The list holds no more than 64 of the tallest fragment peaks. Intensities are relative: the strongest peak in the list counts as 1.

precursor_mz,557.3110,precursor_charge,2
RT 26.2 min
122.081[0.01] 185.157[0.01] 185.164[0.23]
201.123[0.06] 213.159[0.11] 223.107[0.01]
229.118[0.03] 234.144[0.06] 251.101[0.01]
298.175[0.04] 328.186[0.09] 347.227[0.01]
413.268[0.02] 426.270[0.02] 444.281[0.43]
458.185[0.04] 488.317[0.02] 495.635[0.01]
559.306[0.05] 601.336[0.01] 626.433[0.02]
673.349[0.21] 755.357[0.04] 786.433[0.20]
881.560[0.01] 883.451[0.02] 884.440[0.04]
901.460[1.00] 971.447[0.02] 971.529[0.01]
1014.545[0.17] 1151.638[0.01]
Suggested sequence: VLDINDPLSK
Match probability: 0.99
Modifications: none
Calculated monoisotopic mass: 1112.6077 Da
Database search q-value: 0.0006
Organism: Spironucleus salmonicida
Marked peaks:
122.081[0.01] [?] 185.157[0.01] [?] 185.164[0.23] [a_2+]
201.123[0.06] [int(LS)] 213.159[0.11] [b_2+] 223.107[0.01] [?]
229.118[0.03] [int(LD)] 234.144[0.06] [y_2+] 251.101[0.01] [?]
298.175[0.04] [int(PLS)] 328.186[0.09] [b_3+] 347.227[0.01] [y_3+]
413.268[0.02] [?] 426.270[0.02] [y_4-H2O+] 444.281[0.43] [y_4+]
458.185[0.04] [int(DIND)] 488.317[0.02] [?] 495.635[0.01] [?]
559.306[0.05] [y_5+] 601.336[0.01] [?] 626.433[0.02] [?]
673.349[0.21] [y_6+] 755.357[0.04] [?] 786.433[0.20] [y_7+]
881.560[0.01] [?] 883.451[0.02] [y_8-H2O+] 884.440[0.04] [y_8-NH3+]
901.460[1.00] [y_8+] 971.447[0.02] [?] 971.529[0.01] [?]
1014.545[0.17] [y_9+] 1151.638[0.01] [?]

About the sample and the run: The sample was prepared from Spironucleus salmonicida. Experimental condition: extract: native anti-HA co-immunoprecipitation eluate. Protein cleavage by trypsin. The mass spectrometer was Orbitrap Fusion Lumos.